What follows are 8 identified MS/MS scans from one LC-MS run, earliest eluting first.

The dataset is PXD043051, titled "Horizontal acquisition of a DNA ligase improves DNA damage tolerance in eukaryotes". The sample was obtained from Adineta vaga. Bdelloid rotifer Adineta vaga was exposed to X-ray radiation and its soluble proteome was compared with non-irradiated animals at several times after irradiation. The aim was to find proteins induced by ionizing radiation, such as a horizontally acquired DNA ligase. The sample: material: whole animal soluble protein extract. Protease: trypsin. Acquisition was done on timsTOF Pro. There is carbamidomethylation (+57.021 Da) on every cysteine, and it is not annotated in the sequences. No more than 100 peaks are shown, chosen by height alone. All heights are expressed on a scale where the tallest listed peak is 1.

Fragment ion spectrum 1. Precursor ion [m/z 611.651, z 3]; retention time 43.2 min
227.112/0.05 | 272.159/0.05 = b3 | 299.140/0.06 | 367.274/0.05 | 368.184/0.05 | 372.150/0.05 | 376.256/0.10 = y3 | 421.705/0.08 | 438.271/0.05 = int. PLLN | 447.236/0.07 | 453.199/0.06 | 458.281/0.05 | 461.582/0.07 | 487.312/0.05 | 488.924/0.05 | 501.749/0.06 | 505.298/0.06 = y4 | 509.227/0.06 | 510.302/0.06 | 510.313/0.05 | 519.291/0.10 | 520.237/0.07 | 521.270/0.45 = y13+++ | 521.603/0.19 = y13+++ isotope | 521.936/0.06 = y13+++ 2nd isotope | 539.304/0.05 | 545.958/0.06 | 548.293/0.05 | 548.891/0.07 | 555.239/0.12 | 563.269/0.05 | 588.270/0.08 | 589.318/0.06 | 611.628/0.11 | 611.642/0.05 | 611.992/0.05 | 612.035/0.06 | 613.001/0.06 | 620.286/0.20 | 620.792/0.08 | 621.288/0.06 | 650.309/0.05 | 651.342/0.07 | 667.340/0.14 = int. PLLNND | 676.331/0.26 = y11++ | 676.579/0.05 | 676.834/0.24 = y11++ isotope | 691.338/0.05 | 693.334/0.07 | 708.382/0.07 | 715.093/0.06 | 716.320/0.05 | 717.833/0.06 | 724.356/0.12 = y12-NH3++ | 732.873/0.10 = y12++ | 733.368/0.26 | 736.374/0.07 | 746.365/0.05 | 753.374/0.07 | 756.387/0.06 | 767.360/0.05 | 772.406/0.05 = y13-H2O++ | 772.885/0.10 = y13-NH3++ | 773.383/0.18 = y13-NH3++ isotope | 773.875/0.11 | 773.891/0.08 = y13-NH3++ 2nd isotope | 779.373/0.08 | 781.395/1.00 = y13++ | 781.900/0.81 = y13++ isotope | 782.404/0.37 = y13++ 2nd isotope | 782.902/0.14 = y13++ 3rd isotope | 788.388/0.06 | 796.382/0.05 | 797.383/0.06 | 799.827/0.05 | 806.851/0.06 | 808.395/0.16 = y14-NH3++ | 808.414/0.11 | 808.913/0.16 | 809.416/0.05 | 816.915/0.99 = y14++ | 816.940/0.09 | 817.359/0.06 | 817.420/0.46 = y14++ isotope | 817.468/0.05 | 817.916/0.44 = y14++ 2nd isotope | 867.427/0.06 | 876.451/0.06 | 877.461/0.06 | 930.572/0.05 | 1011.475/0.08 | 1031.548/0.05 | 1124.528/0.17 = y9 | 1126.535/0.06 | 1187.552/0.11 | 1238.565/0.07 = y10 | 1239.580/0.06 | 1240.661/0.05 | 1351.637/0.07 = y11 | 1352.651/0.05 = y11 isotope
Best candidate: TVAPLLNNDEFNETKK 0.99

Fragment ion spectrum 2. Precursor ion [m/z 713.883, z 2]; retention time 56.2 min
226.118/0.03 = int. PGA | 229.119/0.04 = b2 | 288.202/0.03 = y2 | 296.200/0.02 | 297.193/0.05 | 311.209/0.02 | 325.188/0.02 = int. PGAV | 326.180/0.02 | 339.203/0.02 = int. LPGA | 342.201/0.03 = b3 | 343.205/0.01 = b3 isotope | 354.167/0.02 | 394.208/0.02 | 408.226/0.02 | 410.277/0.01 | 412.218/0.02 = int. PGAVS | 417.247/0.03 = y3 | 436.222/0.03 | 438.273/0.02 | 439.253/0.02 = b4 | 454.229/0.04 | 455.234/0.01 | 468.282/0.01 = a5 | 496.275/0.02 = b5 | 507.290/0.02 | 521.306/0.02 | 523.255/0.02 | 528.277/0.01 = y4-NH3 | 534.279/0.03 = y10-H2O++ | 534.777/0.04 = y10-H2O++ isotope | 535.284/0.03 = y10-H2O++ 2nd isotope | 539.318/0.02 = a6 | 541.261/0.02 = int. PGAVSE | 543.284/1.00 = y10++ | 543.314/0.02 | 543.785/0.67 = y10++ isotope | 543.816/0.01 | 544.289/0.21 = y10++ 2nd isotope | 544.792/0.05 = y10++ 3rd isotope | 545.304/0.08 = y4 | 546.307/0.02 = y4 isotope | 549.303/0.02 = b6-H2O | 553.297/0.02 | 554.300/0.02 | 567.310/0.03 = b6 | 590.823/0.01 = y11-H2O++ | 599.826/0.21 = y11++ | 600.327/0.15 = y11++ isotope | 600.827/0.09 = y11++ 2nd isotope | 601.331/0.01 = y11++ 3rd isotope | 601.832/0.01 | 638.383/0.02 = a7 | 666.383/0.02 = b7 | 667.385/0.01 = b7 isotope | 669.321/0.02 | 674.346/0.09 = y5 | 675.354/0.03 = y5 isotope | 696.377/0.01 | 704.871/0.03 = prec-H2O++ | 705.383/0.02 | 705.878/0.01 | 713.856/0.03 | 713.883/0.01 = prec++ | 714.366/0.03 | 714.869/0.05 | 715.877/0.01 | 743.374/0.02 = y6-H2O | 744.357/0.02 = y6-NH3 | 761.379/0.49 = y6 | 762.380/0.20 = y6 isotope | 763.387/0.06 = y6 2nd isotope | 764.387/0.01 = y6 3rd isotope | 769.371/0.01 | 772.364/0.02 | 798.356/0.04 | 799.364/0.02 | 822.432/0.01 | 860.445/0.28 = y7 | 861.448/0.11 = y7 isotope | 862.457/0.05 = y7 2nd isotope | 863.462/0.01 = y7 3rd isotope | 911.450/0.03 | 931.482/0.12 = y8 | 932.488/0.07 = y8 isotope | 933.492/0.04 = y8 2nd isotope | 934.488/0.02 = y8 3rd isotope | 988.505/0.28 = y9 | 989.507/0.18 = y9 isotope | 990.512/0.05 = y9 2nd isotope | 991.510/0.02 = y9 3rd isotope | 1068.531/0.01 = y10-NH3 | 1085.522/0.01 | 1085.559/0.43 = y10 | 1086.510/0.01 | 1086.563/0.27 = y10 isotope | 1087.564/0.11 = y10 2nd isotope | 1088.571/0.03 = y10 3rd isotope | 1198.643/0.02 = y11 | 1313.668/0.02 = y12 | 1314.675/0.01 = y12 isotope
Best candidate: IDLPGAVSEQELR 0.99

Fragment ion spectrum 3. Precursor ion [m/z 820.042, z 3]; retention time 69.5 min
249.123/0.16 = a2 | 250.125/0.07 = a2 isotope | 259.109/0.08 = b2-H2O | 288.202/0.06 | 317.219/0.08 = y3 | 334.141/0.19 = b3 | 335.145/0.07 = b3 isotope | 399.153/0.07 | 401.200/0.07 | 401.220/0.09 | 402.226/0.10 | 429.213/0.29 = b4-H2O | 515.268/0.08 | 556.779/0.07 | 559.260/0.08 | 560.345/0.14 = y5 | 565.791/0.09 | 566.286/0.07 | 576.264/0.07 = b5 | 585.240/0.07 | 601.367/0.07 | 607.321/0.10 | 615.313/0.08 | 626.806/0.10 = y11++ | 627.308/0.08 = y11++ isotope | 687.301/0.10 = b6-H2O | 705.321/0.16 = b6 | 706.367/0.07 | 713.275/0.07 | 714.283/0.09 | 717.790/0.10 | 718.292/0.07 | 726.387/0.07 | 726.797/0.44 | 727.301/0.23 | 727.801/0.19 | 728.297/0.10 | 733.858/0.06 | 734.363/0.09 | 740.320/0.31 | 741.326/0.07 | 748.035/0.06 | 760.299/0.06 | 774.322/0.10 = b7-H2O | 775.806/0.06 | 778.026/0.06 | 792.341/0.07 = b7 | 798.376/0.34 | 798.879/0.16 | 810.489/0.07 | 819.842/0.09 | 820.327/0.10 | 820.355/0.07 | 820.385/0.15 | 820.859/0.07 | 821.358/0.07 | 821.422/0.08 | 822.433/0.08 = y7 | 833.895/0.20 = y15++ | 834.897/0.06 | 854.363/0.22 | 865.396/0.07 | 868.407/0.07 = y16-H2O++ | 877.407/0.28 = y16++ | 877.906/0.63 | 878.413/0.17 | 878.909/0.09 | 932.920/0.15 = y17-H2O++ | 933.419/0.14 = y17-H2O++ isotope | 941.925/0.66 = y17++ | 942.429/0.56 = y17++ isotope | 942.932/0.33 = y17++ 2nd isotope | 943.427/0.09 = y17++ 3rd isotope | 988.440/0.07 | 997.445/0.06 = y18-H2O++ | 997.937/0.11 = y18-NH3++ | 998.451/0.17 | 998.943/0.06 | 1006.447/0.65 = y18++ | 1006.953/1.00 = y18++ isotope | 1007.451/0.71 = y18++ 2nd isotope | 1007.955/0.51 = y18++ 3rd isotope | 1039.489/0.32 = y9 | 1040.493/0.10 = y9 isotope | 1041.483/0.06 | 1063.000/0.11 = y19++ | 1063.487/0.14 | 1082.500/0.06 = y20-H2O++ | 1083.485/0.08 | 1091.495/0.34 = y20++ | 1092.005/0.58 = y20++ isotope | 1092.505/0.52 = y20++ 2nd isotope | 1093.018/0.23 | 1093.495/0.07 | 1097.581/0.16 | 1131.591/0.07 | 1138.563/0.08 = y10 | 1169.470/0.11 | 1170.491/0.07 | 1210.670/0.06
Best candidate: EFGLEESGEDINVGCFDKDGLK 0.99

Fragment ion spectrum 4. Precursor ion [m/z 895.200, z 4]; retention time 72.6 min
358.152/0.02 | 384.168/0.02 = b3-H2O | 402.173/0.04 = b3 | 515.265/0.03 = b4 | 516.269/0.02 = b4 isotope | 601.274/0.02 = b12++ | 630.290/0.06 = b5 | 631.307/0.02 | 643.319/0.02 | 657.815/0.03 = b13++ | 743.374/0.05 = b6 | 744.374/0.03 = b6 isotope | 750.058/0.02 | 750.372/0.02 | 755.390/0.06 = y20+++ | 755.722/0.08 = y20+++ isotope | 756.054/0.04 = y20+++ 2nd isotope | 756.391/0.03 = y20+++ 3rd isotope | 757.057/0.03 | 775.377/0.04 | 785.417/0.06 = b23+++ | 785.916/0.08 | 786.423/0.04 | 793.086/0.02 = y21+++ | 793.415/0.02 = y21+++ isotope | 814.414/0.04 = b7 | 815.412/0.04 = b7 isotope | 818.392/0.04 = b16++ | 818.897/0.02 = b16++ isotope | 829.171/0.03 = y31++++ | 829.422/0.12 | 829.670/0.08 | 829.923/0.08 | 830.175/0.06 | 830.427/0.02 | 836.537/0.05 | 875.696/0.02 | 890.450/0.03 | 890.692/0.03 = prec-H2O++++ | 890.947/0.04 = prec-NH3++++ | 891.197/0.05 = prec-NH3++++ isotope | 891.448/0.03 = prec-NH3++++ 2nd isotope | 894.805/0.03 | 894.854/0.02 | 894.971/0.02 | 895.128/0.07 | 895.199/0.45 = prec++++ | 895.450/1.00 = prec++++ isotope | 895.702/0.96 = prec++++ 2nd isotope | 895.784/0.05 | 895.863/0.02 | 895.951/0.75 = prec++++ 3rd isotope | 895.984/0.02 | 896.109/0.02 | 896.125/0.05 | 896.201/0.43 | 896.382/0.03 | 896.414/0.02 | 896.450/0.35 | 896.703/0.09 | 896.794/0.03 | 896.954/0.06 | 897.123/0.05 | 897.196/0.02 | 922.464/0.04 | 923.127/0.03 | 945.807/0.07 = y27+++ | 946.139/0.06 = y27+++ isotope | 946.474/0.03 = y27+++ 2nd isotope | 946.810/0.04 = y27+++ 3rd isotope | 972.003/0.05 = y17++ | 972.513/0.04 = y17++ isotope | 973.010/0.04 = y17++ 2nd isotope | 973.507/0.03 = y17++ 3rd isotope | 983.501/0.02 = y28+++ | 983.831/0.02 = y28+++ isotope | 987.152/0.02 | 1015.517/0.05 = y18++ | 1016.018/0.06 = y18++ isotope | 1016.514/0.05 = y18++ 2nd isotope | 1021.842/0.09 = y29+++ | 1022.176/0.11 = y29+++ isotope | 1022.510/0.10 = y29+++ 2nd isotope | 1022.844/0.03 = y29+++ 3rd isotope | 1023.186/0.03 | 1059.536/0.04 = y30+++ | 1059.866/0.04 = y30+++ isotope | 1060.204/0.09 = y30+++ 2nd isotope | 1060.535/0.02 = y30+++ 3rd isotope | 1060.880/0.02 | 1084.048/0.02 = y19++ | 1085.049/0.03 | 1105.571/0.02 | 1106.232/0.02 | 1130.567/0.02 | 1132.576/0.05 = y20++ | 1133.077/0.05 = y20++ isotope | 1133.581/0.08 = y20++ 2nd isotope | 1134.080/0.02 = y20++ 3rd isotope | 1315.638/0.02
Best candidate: YTHLDIAGSGGELPHSPTGRPIPALCQMFIADR 0.90

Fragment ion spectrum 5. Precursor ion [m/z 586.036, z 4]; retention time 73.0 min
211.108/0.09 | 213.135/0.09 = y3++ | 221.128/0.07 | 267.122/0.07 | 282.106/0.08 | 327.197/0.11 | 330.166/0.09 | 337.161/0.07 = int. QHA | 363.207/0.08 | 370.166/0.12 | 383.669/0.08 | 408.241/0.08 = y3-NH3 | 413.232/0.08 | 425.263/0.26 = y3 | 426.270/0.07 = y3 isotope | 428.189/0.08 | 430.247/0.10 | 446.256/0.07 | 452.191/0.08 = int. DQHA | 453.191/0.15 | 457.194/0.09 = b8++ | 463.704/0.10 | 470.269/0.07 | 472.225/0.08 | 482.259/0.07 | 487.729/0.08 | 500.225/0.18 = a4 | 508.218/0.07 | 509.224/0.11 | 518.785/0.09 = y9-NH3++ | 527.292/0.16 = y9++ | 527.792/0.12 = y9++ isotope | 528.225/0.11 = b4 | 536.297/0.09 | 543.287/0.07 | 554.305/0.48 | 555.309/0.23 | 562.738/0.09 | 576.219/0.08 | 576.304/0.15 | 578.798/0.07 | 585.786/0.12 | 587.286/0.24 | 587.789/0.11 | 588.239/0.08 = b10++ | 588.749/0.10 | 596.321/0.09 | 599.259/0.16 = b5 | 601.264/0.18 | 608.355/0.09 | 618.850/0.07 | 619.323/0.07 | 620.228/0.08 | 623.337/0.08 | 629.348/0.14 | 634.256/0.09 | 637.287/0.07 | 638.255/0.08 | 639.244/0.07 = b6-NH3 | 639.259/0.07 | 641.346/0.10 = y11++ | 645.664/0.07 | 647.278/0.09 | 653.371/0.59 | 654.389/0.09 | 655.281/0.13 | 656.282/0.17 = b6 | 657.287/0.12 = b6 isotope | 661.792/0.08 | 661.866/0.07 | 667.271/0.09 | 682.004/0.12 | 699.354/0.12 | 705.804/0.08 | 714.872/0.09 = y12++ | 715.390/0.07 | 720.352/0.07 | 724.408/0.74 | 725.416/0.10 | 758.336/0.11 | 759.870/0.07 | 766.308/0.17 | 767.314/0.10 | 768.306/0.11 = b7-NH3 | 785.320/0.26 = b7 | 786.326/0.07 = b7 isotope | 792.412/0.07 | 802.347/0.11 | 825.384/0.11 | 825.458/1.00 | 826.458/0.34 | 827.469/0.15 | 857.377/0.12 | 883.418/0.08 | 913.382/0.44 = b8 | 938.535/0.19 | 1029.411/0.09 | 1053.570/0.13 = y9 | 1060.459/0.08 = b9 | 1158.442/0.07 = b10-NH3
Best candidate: FDQHAGEQFDLEITAVDHLR 0.99

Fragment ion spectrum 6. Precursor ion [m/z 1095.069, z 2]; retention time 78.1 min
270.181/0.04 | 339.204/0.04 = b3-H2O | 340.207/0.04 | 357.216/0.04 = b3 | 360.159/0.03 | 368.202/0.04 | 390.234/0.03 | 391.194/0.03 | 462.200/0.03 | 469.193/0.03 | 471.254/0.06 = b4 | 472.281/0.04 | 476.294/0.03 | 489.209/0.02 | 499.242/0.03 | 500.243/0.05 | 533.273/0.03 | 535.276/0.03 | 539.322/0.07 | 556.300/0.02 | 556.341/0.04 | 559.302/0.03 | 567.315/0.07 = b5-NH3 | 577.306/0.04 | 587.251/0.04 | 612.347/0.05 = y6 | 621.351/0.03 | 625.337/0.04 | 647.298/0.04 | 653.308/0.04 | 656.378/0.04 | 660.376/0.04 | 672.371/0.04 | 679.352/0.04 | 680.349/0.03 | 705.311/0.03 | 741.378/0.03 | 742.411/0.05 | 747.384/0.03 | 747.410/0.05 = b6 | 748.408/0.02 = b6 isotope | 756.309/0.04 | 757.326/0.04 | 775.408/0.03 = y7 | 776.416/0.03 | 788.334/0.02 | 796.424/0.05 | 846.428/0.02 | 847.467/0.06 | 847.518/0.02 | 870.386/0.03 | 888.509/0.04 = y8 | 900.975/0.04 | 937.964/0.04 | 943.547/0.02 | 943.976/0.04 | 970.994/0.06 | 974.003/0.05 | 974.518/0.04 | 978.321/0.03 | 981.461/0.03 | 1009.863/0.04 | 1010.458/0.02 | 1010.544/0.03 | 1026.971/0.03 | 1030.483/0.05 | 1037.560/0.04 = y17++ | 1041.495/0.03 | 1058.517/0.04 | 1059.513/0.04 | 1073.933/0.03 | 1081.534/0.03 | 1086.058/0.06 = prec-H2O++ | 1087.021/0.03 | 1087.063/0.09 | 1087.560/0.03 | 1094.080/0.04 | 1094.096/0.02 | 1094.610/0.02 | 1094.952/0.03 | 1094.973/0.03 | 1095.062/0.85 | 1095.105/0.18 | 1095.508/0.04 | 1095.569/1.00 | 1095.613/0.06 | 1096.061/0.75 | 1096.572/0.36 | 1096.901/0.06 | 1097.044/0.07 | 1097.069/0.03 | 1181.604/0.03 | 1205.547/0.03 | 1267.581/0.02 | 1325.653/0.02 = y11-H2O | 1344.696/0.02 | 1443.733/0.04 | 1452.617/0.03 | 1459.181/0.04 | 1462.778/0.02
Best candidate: DKLNLYVYEYLYHIGASK 0.99

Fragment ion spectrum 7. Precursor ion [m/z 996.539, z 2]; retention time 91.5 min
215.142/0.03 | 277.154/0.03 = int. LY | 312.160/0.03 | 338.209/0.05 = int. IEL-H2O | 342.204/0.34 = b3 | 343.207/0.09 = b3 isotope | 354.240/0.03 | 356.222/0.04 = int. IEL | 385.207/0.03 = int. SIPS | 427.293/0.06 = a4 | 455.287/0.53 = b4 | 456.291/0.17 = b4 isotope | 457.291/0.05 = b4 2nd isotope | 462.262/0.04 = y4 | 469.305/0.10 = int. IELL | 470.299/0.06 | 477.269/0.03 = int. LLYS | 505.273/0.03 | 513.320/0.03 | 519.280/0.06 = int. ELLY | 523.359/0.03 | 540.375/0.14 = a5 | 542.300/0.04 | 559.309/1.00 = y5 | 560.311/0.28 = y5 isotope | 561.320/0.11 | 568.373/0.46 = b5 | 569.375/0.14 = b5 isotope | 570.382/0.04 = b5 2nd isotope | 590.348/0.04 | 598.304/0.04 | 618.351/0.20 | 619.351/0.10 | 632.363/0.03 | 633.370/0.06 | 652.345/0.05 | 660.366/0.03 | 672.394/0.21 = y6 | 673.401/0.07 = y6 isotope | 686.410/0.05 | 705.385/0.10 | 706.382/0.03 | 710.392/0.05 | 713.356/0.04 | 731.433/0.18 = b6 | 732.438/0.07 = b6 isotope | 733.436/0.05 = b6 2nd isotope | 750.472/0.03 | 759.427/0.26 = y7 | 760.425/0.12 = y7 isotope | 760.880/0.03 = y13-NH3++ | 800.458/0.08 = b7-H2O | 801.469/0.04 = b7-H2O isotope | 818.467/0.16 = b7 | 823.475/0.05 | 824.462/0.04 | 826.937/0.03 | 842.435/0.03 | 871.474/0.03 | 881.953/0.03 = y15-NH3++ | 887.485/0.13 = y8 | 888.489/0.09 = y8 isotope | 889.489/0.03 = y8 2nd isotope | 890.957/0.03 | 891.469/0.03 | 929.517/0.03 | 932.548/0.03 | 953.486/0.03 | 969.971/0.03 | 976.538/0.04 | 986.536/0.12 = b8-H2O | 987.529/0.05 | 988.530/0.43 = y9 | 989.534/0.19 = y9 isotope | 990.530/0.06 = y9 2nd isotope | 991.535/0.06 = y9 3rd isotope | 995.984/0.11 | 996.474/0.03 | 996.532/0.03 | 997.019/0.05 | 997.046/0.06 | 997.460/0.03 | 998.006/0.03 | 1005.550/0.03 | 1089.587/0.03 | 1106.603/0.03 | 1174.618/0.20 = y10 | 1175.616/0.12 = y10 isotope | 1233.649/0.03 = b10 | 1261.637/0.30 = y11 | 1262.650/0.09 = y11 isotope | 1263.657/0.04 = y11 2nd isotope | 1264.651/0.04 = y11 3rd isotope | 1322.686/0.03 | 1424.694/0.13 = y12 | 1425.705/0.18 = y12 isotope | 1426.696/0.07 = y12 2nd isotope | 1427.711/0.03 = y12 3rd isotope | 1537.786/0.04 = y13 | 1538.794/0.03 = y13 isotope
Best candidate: VIELLYSWTQSIPSEVK 0.99

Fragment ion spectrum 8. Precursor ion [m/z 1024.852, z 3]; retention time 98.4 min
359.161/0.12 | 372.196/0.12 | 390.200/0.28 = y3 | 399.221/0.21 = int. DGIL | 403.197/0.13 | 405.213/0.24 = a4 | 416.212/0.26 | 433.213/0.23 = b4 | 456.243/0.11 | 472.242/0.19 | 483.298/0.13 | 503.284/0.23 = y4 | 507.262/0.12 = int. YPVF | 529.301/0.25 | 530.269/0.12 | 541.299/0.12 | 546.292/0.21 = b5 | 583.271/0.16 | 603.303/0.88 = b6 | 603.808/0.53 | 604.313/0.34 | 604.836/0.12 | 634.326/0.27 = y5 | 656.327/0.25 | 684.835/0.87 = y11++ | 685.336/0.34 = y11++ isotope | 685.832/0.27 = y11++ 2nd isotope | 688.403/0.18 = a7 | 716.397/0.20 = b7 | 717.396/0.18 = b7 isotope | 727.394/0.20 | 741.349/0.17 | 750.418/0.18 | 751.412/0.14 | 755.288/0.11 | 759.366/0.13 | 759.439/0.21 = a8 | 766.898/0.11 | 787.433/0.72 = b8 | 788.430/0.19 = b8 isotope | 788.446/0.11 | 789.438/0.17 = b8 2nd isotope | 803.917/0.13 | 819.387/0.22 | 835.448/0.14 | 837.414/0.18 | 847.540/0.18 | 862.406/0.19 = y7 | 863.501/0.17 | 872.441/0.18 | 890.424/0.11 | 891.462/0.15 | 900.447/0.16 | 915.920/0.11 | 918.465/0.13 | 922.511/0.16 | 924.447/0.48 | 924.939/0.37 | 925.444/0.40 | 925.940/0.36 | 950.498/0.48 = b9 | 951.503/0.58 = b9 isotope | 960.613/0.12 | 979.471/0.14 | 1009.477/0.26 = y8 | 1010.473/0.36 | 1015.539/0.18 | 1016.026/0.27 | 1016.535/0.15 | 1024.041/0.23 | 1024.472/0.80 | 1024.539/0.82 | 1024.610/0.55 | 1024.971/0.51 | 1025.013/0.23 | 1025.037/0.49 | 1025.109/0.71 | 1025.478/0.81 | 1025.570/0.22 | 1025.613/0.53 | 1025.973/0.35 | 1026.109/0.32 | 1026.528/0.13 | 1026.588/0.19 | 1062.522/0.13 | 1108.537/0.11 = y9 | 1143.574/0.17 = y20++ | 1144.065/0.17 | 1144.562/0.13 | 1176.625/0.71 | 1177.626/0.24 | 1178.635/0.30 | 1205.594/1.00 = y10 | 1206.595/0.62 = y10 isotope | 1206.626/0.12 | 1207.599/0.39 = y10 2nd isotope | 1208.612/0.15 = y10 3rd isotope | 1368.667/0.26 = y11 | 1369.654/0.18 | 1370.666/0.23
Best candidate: FDGILGLAYPSISVDGVYPVFNNMIDQK 0.99